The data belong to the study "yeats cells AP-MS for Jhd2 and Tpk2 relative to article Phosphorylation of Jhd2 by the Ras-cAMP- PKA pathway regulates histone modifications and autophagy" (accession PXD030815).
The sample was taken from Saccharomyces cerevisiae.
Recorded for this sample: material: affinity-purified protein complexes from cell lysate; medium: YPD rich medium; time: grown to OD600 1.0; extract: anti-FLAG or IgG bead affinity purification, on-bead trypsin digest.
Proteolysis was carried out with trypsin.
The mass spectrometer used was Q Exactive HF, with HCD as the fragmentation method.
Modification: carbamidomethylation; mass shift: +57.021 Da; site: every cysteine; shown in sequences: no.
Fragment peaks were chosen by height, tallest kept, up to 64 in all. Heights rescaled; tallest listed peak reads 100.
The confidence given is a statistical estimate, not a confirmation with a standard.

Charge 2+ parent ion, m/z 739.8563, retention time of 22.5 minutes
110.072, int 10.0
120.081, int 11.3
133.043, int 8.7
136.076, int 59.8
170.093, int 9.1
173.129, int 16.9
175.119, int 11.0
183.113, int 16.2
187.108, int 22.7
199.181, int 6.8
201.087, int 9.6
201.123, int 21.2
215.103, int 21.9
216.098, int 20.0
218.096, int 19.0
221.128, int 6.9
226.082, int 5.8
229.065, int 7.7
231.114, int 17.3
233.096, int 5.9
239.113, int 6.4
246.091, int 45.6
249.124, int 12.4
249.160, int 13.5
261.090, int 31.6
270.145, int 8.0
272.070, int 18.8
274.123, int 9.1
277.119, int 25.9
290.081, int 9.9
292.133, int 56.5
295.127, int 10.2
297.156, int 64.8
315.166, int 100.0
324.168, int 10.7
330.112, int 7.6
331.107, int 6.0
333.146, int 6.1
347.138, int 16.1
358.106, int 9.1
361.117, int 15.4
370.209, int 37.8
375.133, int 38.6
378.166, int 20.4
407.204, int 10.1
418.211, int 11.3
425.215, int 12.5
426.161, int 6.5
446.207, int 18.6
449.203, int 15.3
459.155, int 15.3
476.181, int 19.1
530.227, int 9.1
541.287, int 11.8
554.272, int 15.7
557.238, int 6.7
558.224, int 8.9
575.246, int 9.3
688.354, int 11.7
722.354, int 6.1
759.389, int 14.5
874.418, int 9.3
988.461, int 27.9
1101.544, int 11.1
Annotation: 175.119 -> y1 +R, 541.287 -> y5, 688.354 -> y6 +F, 759.389 -> y7 +A, 874.418 -> y8 +D, 988.461 -> y9 +N, 1101.544 -> y10 +I, 215.103 -> b2 +DV, 378.166 -> b3 +Y, 187.108 -> a2, 110.072 -> immonium H, 120.081 -> immonium F, 136.076 -> immonium Y
Hits:
1. DVYINDAFGTAHR, firm
Formula: C65H95N19O21
Calculated mass: 1477.6950 Da
Intensity explained: 21%
Cleavages seen: 8 of 12
Neutral mass: 1477.698 Da
Cleavage: one end was not made by the enzyme